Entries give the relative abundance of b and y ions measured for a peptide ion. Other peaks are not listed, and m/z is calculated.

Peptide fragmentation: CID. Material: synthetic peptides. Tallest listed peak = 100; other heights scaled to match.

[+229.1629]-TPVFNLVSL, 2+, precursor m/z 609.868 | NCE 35
219.134(26%) <y(2)>
318.202(11%) <y(3)>
331.218(5%) <b(1)>
527.339(11%) <b(3)>
545.329(100%) <y(5)>
674.407(11%) <b(4)>
692.398(5%) <y(6)>
788.450(26%) <b(5)>
888.519(5%) <y(8)>
901.534(58%) <b(6)>
1000.603(84%) <b(7)>

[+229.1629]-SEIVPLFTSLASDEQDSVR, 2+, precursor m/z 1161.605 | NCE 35
361.219(5%) <y(3)>
446.245(28%) <b(2)>
559.329(37%) <b(3)>
560.267(4%) <y(10) 2+>
604.305(4%) <y(5)>
658.397(50%) <b(4)>
733.348(18%) <y(6)>
755.450(2%) <b(5)>
848.374(2%) <y(7)>
868.534(7%) <b(6)>
882.444(1%) <y(16) 2+>
935.406(6%) <y(8)>
1006.444(8%) <y(9)>
1015.603(6%) <b(7)>
1116.650(5%) <b(8)>
1119.528(3%) <y(10)>
1203.682(2%) <b(9)>
1206.560(5%) <y(11)>
1307.607(10%) <y(12)>
1316.766(2%) <b(10)>
1387.803(5%) <b(11)>
1454.676(9%) <y(13)>
1474.835(2%) <b(12)>
1567.760(3%) <y(14)>
1589.862(14%) <b(13)>
1664.813(100%) <y(15)>
1718.905(3%) <b(14)>
1763.881(14%) <y(16)>
1876.965(5%) <y(17)>
1961.990(10%) <b(16)>

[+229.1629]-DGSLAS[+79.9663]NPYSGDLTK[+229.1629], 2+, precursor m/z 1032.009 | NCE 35
345.197(70%) <b(1)>
376.276(100%) <y(1)>
402.219(25%) <b(2)>
477.323(26%) <y(2)>
489.251(23%) <b(3)>
506.779(14%) <y(7) 2+>
555.306(3%) <y(8) 2+>
590.407(61%) <y(3)>
602.335(33%) <b(4)>
612.327(11%) <y(9) 2+>
673.372(47%) <b(5)>
695.826(7%) <y(10) 2+>
705.434(26%) <y(4)>
731.345(25%) <y(11) 2+>
762.456(19%) <y(5)>
787.887(20%) <y(12) 2+>
831.403(23%) <y(13) 2+>
840.370(16%) <b(6)>
849.488(47%) <y(6)>
859.914(42%) <y(14) 2+>
954.413(43%) <b(7)>
1012.551(68%) <y(7)>
1051.466(9%) <b(8)>
1109.604(74%) <y(8)>
1214.529(22%) <b(9)>
1223.647(68%) <y(9)>
1301.561(14%) <b(10)>
1358.583(21%) <b(11)>
1390.645(20%) <y(10)>
1461.682(15%) <y(11)>
1473.610(24%) <b(12)>
1574.766(6%) <y(12)>
1586.694(1%) <b(13)>
1661.798(1%) <y(13)>
1687.741(18%) <b(14)>
1718.820(18%) <y(14)>

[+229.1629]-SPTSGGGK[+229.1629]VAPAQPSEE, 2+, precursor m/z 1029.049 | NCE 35
317.202(2%) <b(1)>
461.188(13%) <y(4)>
565.832(4%) <b(8) 2+>
589.246(1%) <y(5)>
602.335(2%) <b(4)>
615.366(7%) <b(9) 2+>
650.885(23%) <b(10) 2+>
659.356(1%) <b(5)>
699.411(3%) <b(11) 2+>
716.378(1%) <b(6)>
734.930(12%) <b(12) 2+>
757.336(15%) <y(7)>
798.959(100%) <b(13) 2+>
828.373(8%) <y(8)>
847.486(2%) <b(14) 2+>
870.952(3%) <y(16) 2+>
891.002(7%) <b(15) 2+>
955.523(15%) <b(16) 2+>
1130.657(9%) <b(8)>
1229.725(19%) <b(9)>
1284.700(2%) <y(10)>
1300.763(39%) <b(10)>
1341.721(1%) <y(11)>
1398.743(1%) <y(12)>
1455.764(2%) <y(13)>
1468.852(4%) <b(12)>
1596.911(11%) <b(13)>
1740.897(4%) <y(16)>

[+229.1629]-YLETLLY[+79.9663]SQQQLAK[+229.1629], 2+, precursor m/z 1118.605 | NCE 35
376.276(41%) <y(1)>
393.234(29%) <b(1)>
447.313(36%) <y(2)>
506.318(32%) <b(2)>
560.397(26%) <y(3)>
635.360(68%) <b(3)>
637.821(1%) <y(8) 2+>
688.456(26%) <y(4)>
694.363(1%) <y(9) 2+>
736.408(60%) <b(4)>
801.429(1%) <y(11) 2+>
816.514(26%) <y(5)>
849.492(80%) <b(5)>
865.950(1%) <y(12) 2+>
922.492(3%) <y(13) 2+>
944.573(31%) <y(6)>
962.576(92%) <b(6)>
1031.605(100%) <y(7)>
1205.606(55%) <b(7)>
1274.634(87%) <y(8)>
1292.638(11%) <b(8)>
1387.718(62%) <y(9)>
1420.696(19%) <b(9)>
1500.802(33%) <y(10)>
1548.755(18%) <b(10)>
1601.850(44%) <y(11)>
1676.813(19%) <b(11)>
1730.893(7%) <y(12)>
1789.897(25%) <b(12)>
1843.977(23%) <y(13)>
1860.935(33%) <b(13)>

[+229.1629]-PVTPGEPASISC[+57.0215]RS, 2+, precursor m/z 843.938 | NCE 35
327.223(1%) <b(1)>
422.182(2%) <y(3)>
426.291(40%) <b(2)>
509.214(11%) <y(4)>
527.339(57%) <b(3)>
622.298(3%) <y(5)>
624.392(1%) <b(4)>
681.413(5%) <b(5)>
709.330(4%) <y(6)>
780.367(6%) <y(7)>
791.416(31%) <b(13) 2+>
810.456(65%) <b(6)>
877.420(75%) <y(8)>
907.509(1%) <b(7)>
978.546(7%) <b(8)>
1006.462(2%) <y(9)>
1063.484(7%) <y(10)>
1065.578(8%) <b(9)>
1160.536(100%) <y(11)>
1178.662(8%) <b(10)>
1261.584(26%) <y(12)>
1265.694(4%) <b(11)>
1360.653(5%) <y(13)>
1425.724(2%) <b(12)>

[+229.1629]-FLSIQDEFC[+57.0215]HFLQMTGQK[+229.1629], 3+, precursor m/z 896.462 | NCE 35
376.276(24%) <y(1)>
377.239(18%) <b(1)>
490.323(20%) <b(2)>
504.334(7%) <y(2)>
561.356(34%) <y(3)>
577.355(10%) <b(3)>
591.331(10%) <y(8) 2+>
659.861(18%) <y(9) 2+>
662.403(52%) <y(4)>
690.439(11%) <b(4)>
739.876(45%) <y(10) 2+>
753.866(82%) <b(10) 2+>
793.444(59%) <y(5)>
813.410(56%) <y(11) 2+>
818.497(21%) <b(5)>
827.400(94%) <b(11) 2+>
877.931(17%) <y(12) 2+>
883.942(30%) <b(12) 2+>
921.503(38%) <y(6)>
933.524(39%) <b(6)>
935.445(9%) <y(13) 2+>
947.972(100%) <b(13) 2+>
999.474(13%) <y(14) 2+>
1013.492(31%) <b(14) 2+>
1034.587(65%) <y(7)>
1056.016(38%) <y(15) 2+>
1062.567(23%) <b(7)>
1064.016(18%) <b(15) 2+>
1092.526(8%) <b(16) 2+>
1099.532(11%) <y(16) 2+>
1156.074(6%) <y(17) 2+>
1156.556(26%) <b(17) 2+>
1181.655(33%) <y(8)>
1209.635(23%) <b(8)>
1318.714(7%) <y(9)>
1369.666(27%) <b(9)>
1478.745(3%) <y(10)>
1506.725(4%) <b(10)>
1653.793(1%) <b(11)>

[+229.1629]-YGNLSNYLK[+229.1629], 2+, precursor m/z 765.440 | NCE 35
376.276(100%) <y(1)>
393.234(35%) <b(1)>
427.253(3%) <y(5) 2+>
450.255(18%) <b(2)>
489.360(56%) <y(2)>
564.298(74%) <b(3)>
652.423(48%) <y(3)>
677.382(75%) <b(4)>
853.498(96%) <y(5)>
878.457(38%) <b(6)>
966.582(36%) <y(6)>
1041.520(62%) <b(7)>
1080.625(19%) <y(7)>
1137.646(93%) <y(8)>
1154.604(84%) <b(8)>

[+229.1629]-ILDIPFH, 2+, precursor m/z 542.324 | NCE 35
156.077(9%) <y(1)>
303.145(7%) <y(2)>
343.254(3%) <b(1)>
400.198(36%) <y(3)>
456.338(2%) <b(2)>
513.282(58%) <y(4)>
571.365(100%) <b(3)>
684.449(63%) <b(4)>
741.393(2%) <y(6)>
781.502(5%) <b(5)>
928.570(62%) <b(6)>

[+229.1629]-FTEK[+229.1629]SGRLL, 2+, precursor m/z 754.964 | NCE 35
377.239(11%) <b(1)>
401.287(1%) <y(3)>
451.803(14%) <y(6) 2+>
458.309(5%) <y(4)>
478.286(6%) <b(2)>
482.797(2%) <b(4) 2+>
516.324(2%) <y(7) 2+>
526.313(3%) <b(5) 2+>
545.341(8%) <y(5)>
554.824(4%) <b(6) 2+>
566.848(7%) <y(8) 2+>
607.329(25%) <b(3)>
632.874(100%) <b(7) 2+>
689.416(51%) <b(8) 2+>
902.598(31%) <y(6)>
964.587(6%) <b(4)>
1031.641(7%) <y(7)>
1051.619(3%) <b(5)>
1108.640(3%) <b(6)>
1132.689(22%) <y(8)>

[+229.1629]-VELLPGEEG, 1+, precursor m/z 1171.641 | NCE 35
329.239(1%) <b(1)>
458.281(30%) <b(2)>
488.199(5%) <y(5)>
571.365(46%) <b(3)>
601.283(2%) <y(6)>
684.449(100%) <b(4)>
781.502(3%) <b(5)>
838.524(3%) <b(6)>
967.566(17%) <b(7)>
1096.609(19%) <b(8)>

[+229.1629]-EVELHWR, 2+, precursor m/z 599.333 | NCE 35
175.119(12%) <y(1)>
359.213(36%) <b(1)>
361.198(18%) <y(2)>
419.237(54%) <b(5) 2+>
420.230(3%) <y(6) 2+>
458.281(14%) <b(2)>
498.257(23%) <y(3)>
512.277(23%) <b(6) 2+>
587.324(100%) <b(3)>
611.341(80%) <y(4)>
700.408(62%) <b(4)>
740.384(21%) <y(5)>
837.467(78%) <b(5)>
839.452(55%) <y(6)>
1023.546(29%) <b(6)>